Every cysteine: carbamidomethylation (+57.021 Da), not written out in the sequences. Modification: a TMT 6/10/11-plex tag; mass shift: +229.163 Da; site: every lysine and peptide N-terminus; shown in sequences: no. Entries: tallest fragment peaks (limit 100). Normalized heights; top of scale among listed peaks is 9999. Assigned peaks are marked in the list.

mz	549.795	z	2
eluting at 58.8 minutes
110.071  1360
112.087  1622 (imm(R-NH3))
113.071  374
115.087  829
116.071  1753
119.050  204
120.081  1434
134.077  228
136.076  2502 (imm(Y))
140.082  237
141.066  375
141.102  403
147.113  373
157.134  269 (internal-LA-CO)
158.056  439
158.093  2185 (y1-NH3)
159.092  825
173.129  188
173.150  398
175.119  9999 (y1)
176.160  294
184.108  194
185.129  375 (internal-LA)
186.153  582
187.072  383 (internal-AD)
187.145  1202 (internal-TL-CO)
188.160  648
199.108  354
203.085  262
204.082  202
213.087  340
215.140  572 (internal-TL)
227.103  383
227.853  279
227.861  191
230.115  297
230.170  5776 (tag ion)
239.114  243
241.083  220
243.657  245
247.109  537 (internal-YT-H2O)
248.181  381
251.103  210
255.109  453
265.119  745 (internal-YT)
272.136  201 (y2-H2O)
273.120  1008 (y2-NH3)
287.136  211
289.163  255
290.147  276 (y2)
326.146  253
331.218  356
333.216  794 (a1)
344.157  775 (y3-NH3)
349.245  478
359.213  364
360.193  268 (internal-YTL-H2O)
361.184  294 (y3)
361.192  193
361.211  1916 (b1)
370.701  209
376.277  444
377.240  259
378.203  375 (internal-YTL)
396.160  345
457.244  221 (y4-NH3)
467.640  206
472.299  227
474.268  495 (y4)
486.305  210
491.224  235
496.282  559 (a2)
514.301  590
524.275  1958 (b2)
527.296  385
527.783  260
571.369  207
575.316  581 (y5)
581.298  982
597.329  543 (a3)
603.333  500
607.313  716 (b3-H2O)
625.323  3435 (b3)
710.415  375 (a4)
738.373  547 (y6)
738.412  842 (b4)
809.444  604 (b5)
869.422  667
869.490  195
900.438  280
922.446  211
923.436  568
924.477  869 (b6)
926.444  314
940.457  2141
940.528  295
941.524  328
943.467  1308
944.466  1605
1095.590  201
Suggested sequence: MYTLADR
P(correct): 0.99
PTMs: only the fixed ones
Theoretical neutral mass: 1097.5742 Da
Explained intensity: 59%
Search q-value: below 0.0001
Precursor neutral mass: 1097.575 Da

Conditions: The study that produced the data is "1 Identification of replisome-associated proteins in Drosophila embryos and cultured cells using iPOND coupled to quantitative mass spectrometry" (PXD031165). Sample species: Drosophila melanogaster. Conditions of this sample: extract: iPOND streptavidin pull-down of EdU-labelled nascent chromatin; multiplexed conditions: EdU pulse and thymidine chase replicates. The digestion used trypsin. Fragmentation mode: HCD.